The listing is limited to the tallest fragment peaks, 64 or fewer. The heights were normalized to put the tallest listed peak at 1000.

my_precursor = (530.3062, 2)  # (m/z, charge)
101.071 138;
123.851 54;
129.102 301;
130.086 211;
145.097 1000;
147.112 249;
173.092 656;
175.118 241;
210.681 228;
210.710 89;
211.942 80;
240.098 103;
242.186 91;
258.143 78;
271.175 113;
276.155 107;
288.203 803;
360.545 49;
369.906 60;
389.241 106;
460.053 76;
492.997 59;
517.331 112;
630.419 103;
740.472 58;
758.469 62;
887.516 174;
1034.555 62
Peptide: TAEQIKLEK (confidence 99%)
Modified residues: none; Calculated mass: 1058.5972 Da; Backbone bonds with an ion: 7 of 8; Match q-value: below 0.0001; Organism: Bacillus subtilis; Order not fixed by the main ion series: T1-A2
Matched peaks: 101.071: Q immonium; 129.102: y1-18; 130.086: y1-17; 145.097: a2; 147.112: y1; 173.092: b2; 242.186: int. IK; 258.143: y2-18; 276.155: y2; 389.241: y3; 517.331: y4; 630.419: y5; 740.472: y6-18; 758.469: y6; 887.516: y7

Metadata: Taxon: Bacillus subtilis subsp. subtilis str. 168. Experimental condition: strain: 168. Protease used: trypsin. Instrument of acquisition: Q Exactive.